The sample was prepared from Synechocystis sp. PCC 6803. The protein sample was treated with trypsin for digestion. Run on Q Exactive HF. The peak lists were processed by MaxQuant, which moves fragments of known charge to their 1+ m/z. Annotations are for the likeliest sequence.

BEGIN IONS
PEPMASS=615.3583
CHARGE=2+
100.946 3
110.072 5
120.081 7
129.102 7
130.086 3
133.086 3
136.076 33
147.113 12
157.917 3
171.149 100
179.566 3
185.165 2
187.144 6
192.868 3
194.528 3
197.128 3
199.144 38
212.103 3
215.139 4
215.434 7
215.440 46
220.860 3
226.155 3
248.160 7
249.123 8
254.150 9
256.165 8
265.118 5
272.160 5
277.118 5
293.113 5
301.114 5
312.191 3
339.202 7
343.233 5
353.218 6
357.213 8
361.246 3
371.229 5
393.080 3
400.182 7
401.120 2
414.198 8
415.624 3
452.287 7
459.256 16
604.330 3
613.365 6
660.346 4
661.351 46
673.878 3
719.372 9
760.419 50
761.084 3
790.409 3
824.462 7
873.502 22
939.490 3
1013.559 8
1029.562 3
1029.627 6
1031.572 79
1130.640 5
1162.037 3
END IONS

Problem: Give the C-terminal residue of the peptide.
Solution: Lysine (K).

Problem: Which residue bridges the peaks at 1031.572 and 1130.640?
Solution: The spacing of 99.068 matches valine (V), whose residue mass is 99.068.

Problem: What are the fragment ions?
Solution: y1 = 147.11, y2 = 248.16, y3 = 361.25, y5 = 604.33, y6 = 661.35, y7 = 760.42, y8 = 873.50, y10 = 1031.57, y11 = 1130.64, b2 = 199.14, b3 = 256.17, b4 = 357.21, y1-18 = 129.10, y1-17 = 130.09, y3-18 = 343.23, y10-18 = 1013.56, b4-18 = 339.20, b5-18 = 452.29, a2 = 171.15, int TI-28 = 187.14, int TI-18 = 197.13, int TI = 215.14, int GTI-18 = 254.15, int GTI = 272.16, int GNE = 301.11, int VGTI = 371.23, int VGNE = 400.18, int GNEI = 414.20

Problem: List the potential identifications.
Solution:
1. VVGTIVGNEITK - secure

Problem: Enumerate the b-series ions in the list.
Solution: b2, b3 and b4.

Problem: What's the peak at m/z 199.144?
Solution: The peak at m/z 199.144 is assigned to b2, which represents the first 2 residues (VV), charge 1+.

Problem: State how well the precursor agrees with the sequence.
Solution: Taking 615.3586 as the calculated m/z, the error equals -0.5 ppm.

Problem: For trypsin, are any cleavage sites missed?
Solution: No site was missed.